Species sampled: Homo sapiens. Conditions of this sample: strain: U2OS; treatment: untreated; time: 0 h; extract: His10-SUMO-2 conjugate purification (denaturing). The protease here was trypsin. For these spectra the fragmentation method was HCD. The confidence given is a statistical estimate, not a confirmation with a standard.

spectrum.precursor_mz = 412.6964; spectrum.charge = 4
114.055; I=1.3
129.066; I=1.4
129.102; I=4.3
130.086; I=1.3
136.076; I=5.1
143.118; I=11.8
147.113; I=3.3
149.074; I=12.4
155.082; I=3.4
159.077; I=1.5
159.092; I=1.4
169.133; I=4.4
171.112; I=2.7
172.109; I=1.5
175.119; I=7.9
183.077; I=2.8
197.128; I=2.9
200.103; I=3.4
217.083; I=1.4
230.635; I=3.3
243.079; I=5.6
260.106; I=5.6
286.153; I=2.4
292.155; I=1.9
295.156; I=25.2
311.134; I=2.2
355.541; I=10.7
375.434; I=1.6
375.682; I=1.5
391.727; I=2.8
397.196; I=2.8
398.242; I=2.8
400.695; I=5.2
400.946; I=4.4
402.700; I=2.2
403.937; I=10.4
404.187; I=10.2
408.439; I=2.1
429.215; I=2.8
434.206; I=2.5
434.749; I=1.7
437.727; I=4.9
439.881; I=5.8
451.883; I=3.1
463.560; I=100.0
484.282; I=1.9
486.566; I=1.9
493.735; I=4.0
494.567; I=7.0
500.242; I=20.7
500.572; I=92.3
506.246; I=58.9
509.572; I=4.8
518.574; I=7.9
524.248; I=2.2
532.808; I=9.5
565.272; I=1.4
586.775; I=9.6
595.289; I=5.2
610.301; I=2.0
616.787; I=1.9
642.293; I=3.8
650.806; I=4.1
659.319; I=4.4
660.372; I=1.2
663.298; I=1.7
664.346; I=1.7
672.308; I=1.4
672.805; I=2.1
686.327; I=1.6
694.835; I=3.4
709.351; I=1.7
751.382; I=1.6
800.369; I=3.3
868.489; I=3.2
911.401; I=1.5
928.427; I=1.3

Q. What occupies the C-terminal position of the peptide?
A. Arginine, i.e. R.

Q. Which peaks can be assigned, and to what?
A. y1 at 175.12 | y3^2 at 230.64 | y4^2 at 295.16 | y6^2 at 437.73 | y6^3 at 292.16 | y8^2 at 595.29 | y8^3 at 397.20 | y9^2 at 659.32 | y9^3 at 439.88 | y10^2 at 694.84 | y10^3 at 463.56 | y11^3 at 506.25 | b2 at 260.11 | b10^2 at 672.81 | y2-H2O at 286.15 | y6-NH3^2 at 429.22 | y7-NH3^2 at 493.74 | y8-NH3^2 at 586.78 | y9-NH3^2 at 650.81 | y10-NH3^2 at 686.33 | b2-NH3 at 243.08 | parent-NH3^4 at 408.44 | int QA-CO at 172.11 | int QA at 200.10 | imm. W at 159.09

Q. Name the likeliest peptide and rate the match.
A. MQAQWEREERER
How sure: high

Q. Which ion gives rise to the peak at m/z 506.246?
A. The peak at m/z 506.246 belongs to y11^3, i.e. the last 11 residues (QAQWEREERER), charge 3+.